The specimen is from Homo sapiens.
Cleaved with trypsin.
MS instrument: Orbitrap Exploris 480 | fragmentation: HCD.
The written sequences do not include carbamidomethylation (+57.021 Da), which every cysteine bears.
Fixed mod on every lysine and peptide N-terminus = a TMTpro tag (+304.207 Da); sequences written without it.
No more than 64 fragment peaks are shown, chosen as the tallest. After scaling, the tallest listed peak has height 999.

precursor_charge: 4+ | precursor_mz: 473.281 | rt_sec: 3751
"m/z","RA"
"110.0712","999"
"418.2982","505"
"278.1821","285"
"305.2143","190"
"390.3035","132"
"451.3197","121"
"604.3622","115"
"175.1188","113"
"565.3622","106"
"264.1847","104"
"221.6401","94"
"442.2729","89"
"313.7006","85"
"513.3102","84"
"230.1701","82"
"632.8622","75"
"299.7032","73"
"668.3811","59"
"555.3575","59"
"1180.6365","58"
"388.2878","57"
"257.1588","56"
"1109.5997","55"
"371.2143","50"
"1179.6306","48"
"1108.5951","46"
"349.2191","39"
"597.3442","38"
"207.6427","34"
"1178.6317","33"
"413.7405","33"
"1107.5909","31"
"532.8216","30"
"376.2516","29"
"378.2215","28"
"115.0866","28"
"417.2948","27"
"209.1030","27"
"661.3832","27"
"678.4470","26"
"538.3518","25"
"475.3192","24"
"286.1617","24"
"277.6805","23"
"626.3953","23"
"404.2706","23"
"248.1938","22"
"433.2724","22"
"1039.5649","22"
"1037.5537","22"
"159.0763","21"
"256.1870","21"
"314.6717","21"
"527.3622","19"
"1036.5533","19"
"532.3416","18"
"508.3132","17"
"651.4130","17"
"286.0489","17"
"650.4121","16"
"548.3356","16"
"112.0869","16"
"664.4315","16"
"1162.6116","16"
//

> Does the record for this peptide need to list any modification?
No, none.

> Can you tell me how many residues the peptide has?
Residue count: 11.

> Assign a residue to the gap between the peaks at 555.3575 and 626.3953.
The step is 71.0378; alanine (A) has residue mass 71.0371 and matches it.

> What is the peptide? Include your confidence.
LHAAEQESLKR (near certain)

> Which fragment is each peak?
{"y1": 175.1188, "y4(2+)": 404.2706, "y6(2+)": 532.8216, "y7(2+)": 597.3442, "y8(2+)": 632.8622, "y9(2+)": 668.3811, "b1": 418.2982, "b2": 555.3575, "b2(2+)": 278.1821, "b3": 626.3953, "b3(2+)": 313.7006, "b4(2+)": 349.2191, "b5(2+)": 413.7405, "a1": 390.3035, "a2": 527.3622, "int HA": 209.1030, "immonium H": 110.0712, "immonium R-NH3": 112.0869, "whole tag": 305.2143}

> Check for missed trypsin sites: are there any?
1; cleavage was missed after K10.